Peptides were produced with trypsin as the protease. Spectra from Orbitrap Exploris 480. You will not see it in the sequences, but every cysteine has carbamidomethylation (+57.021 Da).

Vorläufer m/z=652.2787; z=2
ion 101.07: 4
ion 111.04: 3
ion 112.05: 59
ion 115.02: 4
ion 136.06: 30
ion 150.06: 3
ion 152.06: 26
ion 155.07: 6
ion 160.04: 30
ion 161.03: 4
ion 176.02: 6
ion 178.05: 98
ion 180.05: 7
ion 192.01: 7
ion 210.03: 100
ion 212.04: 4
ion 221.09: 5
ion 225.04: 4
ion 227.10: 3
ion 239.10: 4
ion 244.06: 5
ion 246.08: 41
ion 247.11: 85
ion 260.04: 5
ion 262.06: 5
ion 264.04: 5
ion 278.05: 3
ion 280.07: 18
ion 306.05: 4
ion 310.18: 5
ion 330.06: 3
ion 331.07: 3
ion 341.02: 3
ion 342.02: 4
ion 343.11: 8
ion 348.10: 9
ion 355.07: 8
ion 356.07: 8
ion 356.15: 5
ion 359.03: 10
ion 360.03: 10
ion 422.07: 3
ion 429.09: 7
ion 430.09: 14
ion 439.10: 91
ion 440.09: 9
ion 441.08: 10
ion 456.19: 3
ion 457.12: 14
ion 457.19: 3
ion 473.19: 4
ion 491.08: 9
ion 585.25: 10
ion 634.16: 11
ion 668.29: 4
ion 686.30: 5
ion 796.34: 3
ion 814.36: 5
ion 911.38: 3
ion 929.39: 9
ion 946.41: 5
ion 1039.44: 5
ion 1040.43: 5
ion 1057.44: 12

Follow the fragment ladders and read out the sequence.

The neutral mass is 1302.543 Da for the 2+ precursor at m/z 652.2787.

Reading the b ions from the N-terminus, with a proton (1.007) as the start:
b2 227.10: +226.09 = possibly E + P
b3 356.15: +129.05 = E
b4 457.19: +101.04 = T
b5 585.25: +128.06 = Q
b6 686.30: +101.05 = T
b7 814.36: +128.06 = Q
b8 929.39: +115.03 = D
b9 1057.44: +128.05 = Q
Step from the last b ion to MH+ less water: 228.10 = possibly D + L/I, or E + V, or M + P, or N + N

So far the sequence reads [226.09]ETQTQDQ[228.10], with masses in place of the unread parts.

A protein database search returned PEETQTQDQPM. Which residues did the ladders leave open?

Gap 226.09 -> PE (226.095)
Gap 228.10 -> PM (228.093)
Its calculated mass is 1302.540 Da, and the precursor gives 1302.543.

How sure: 99%
Explained peaks: 101.07 is imm. Q; 150.06 is y1; 227.10 is b2; 247.11 is y2; 356.15 is b3; 457.19 is b4; 585.25 is b5; 668.29 is b6-H2O; 686.30 is b6; 796.34 is b7-H2O; 814.36 is b7; 911.38 is b8-H2O; 929.39 is b8; 1039.44 is b9-H2O; 1057.44 is b9